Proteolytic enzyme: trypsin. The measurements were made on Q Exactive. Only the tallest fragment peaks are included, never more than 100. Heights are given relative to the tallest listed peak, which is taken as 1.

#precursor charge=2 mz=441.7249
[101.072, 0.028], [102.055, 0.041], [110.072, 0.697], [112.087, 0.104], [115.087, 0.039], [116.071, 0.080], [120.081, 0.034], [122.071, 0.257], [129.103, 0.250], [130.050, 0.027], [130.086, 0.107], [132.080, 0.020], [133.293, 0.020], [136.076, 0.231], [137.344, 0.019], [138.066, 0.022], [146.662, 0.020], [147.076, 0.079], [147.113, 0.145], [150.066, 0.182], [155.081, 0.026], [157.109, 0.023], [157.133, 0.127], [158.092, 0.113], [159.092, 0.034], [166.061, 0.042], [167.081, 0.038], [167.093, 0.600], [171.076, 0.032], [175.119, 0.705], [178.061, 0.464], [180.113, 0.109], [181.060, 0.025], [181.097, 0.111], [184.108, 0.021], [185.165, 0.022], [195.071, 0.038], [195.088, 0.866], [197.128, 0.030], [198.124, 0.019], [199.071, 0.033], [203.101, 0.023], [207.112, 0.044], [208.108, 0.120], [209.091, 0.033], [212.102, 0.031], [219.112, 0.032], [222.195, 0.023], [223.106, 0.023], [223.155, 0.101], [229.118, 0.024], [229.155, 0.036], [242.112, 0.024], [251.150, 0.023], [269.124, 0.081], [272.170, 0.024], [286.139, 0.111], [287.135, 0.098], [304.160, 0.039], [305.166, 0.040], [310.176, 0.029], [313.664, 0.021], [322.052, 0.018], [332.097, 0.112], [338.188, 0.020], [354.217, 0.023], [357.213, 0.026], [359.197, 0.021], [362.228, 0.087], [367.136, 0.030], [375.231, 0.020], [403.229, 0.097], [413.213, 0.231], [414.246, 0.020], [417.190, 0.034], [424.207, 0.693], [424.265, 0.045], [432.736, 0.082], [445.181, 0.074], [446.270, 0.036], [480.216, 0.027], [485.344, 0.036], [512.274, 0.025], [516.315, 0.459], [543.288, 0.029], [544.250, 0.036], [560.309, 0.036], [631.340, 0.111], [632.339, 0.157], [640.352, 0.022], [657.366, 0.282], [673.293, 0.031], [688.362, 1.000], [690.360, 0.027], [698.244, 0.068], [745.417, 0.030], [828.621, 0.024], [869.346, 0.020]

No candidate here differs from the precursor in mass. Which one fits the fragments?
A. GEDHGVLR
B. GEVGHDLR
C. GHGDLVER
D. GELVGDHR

The peptide is GHGDLVER (C).

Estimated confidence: near certain, 99%
Ion assignments: y6 at 688.362 | b2 at 195.088 | y1 at 175.119 | H immonium at 110.072 | a2 at 167.093 | y4 at 516.315 | y7++ at 413.213 | y1-NH3 at 158.092 | y5 at 631.340 | internal GDL at 286.139 | R-NH3 immonium at 112.087 | y2-NH3 at 287.135 | y3 at 403.229 | E immonium at 102.055 | y2 at 304.160 | b4 at 367.136 | b5 at 480.216 | internal DL at 229.118 | y1-H2O at 157.109